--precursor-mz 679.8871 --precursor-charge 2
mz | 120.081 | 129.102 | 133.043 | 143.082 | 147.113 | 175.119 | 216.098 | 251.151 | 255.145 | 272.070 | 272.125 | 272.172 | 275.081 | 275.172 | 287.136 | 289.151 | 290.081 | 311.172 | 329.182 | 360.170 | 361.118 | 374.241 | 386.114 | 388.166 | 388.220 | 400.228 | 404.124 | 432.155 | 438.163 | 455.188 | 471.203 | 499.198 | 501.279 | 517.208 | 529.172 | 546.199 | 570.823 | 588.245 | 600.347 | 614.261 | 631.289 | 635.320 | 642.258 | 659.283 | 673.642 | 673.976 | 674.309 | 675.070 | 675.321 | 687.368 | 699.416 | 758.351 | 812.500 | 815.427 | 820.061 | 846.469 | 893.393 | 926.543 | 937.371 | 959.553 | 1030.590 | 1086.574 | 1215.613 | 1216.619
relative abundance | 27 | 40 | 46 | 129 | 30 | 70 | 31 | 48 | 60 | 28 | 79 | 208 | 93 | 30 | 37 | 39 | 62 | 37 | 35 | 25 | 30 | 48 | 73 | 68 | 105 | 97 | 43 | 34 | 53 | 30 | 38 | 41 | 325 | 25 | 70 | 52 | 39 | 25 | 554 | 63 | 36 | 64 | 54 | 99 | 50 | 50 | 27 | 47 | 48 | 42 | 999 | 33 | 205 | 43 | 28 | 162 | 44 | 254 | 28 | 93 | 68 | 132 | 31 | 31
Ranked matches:
* LSQALGNTTVVQK, 90%
Modifications: none | Calculated monoisotopic mass: 1357.7565 Da | Precursor error: +2.3 ppm | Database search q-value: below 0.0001 | Protein: ATP-dependent (S)-NAD(P)H-hydrate dehydratase (Naxd, A0A8C2M7B4) | Residues: 255-267 | Species: Cricetulus griseus | Precursor neutral mass: 1357.760 Da | Order taken from the database: L1-Q3, G6-V10
Annotation: y1 at 147.113, y2 at 275.172, y3 at 374.241, y8 at 846.469, y9 at 959.553, y10 at 1030.590, b3 at 329.182, y1-H2O at 129.102, y11-H2O++ at 570.823, b3-H2O at 311.172
Probably co-isolated: AAEC(+57.02)NIVVTQPR (2+, m/z 679.35): b2 at 143.082, y1 at 175.119, b3 at 272.125, y2 at 272.172, y3 at 400.228, b4 at 432.155, y4 at 501.279, b5 at 546.199, y5 at 600.347, b6 at 659.283, y6 at 699.416, b7 at 758.351, y7 at 812.500, y8 at 926.543, y9 at 1086.574, y10 at 1215.613

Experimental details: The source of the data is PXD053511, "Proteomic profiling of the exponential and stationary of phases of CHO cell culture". The analysed material came from Cricetulus griseus. The sample: strain: CHO-K1GS (non-antibody producing); material: cell pellet; medium: CD FortiCHO with 4 mM L-glutamine; treatment: cycloheximide before harvest; dose: 100 µg/ml for 5 min; time: 96 h (exponential phase). The proteins underwent trypsin digestion. Precursors were fragmented using HCD; instrument: Orbitrap Eclipse.